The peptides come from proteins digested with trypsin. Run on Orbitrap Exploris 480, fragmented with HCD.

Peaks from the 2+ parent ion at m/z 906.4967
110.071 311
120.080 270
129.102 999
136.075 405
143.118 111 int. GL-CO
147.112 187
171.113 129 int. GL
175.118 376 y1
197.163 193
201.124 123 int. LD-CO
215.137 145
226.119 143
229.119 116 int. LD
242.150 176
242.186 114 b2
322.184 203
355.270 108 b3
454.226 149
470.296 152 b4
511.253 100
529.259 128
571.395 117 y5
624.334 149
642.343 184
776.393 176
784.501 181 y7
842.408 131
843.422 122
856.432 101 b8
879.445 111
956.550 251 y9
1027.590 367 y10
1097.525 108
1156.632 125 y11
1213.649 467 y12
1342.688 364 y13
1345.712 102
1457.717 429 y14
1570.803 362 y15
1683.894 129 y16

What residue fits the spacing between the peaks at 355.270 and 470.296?
The difference is 115.026, which corresponds to aspartate (D), residue mass 115.027.

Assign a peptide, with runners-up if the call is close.
KLLDQ[Deamidated]GEAGDNVGLLLR (almost certain)

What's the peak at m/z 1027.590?
The ion y10 accounts for m/z 1027.590: the last 10 residues (AGDNVGLLLR), charge 1+.